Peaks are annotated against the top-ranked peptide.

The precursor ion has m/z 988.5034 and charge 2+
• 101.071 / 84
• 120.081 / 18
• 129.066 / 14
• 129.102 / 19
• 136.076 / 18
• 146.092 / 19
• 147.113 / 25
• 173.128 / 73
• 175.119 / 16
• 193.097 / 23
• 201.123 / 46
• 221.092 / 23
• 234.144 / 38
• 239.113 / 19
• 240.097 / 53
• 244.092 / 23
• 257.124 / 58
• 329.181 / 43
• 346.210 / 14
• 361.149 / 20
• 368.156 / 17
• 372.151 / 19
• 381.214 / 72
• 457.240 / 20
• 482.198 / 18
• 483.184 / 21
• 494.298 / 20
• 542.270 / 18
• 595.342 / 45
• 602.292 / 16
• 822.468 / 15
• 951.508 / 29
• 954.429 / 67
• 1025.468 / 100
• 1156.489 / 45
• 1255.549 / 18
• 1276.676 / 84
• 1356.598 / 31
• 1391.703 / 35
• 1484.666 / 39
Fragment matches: Imm-Q at 101.071, y11 at 1276.676, a2 at 173.128, y3 at 381.214, internal-QQ at 257.124, b2 at 201.123, y5 at 595.342, b3 at 329.181, y2 at 234.144, y12 at 1391.703, y8 at 951.508, y1 at 147.113, internal-QD at 244.092, b4 at 457.240, y4 at 494.298, y1-H2O at 129.102, internal-QQD at 372.151, Imm-F at 120.081, y7 at 822.468
Candidate: SLQQQDPDIEQVTIFSK 0.99
PTMs: none
Mass error: +1.2 ppm
Explained intensity: 56%
Bonds covered: 12 of 16

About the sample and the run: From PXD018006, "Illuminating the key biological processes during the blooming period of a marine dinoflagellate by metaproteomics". Organism of origin: Prorocentrum donghaiense. Sample details: material: cells (field phytoplankton); setting: coastal sea, dinoflagellate bloom area; extract: tryptic peptides, high-pH reversed-phase fraction. Enzyme used for proteolysis: trypsin. Recorded with HCD fragmentation (instrument: Q Exactive HF).